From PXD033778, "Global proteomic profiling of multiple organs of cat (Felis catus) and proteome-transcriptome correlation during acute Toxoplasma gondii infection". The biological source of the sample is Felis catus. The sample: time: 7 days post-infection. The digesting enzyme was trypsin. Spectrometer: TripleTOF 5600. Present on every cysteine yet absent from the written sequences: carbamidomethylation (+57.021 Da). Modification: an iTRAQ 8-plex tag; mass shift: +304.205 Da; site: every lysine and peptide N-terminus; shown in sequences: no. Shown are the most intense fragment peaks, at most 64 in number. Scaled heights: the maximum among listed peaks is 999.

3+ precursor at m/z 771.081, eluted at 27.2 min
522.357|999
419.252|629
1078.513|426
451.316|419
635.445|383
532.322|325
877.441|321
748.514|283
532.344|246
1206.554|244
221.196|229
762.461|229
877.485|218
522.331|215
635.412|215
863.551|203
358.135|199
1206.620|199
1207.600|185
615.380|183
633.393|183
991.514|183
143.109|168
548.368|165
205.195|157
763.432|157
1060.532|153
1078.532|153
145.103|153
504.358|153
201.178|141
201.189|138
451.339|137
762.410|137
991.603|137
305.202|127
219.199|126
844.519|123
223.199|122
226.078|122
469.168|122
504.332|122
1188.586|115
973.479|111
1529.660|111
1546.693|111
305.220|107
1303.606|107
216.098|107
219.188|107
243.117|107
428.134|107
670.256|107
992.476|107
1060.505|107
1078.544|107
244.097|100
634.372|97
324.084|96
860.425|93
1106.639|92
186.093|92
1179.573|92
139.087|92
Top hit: NLTEDNSQNQDLIAK
Reliability: 99%
PTMs: only the fixed ones
Molecular formula: C83[13C]14H163N27[15N]2O35
Share of listed intensity explained: 45%
Cleavages seen: 12 of 14
Taxon: Felis catus
Precursor neutral mass: 2310.221 Da
Peak labels: 451.316 -> y1 | 522.357 -> y2 | 635.445 -> y3 | 748.514 -> y4 | 863.551 -> y5 | 991.603 -> y6 | 419.252 -> b1 | 532.344 -> b2 | 633.393 -> b3 | 877.441 -> b5 | 991.514 -> b6 | 1078.532 -> b7 | 615.380 -> b3-18 | 860.425 -> b5-17 | 973.479 -> b6-18 | 1060.532 -> b7-18 | 1188.586 -> b8-18 | 1303.606 -> b9-17 | 1546.693 -> b11-17 | 216.098 -> internal SQ | 358.135 -> internal NQD